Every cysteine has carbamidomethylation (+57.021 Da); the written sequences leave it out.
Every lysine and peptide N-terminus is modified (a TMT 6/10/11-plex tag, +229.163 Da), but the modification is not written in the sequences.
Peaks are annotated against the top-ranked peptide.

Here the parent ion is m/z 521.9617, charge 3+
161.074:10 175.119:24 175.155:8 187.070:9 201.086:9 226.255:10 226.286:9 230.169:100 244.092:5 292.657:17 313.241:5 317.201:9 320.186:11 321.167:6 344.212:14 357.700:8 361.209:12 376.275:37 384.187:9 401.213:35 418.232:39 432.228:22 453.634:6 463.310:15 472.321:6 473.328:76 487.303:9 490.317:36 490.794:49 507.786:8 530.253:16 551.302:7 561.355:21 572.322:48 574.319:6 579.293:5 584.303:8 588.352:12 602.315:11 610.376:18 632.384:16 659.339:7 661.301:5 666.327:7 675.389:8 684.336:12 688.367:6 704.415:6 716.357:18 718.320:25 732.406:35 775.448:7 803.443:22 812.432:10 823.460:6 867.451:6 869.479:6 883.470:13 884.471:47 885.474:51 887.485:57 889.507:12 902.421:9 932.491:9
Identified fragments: 230.169 is intact tag, 376.275 is y1, 490.317 is y2, 732.406 is b6, 803.443 is b7, 561.355 is y3, 632.384 is y4, 889.507 is y7, 588.352 is b4, 602.315 is y11-H2O^2, 932.491 is b8, 487.303 is b3, 675.389 is b5, 775.448 is a7, 704.415 is a6
Match: IGSTSGAEAANK - 99%
Formula: C60[13C]8H116N16[15N]2O23
Precursor error: -2.4 ppm
Intensity explained: 29%
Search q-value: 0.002
From protein: Dual E2 ubiquitin-conjugating enzyme/E3 ubiquitin-protein ligase BIRC6 (BIRC6, Q9NR09)
Precursor neutral mass: 1562.863 Da

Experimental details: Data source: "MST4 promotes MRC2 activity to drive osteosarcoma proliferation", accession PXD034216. The sample was taken from Homo sapiens. The study examines how the kinase MST4 drives osteosarcoma cell proliferation. SaOS-2 osteosarcoma cells overexpressing MST4 were compared with empty-vector control cells (three dish replicates each) by TMT-labelled quantitative proteomics, with follow-up PRM validation and siRNA knockdown of candidate proteins. Sample conditions: strain: SaOS-2; material: osteosarcoma cells; tmt mix: MST4 overexpression and empty vector control, three replicates each. enzyme=trypsin. Data were collected with HCD fragmentation on Orbitrap Fusion.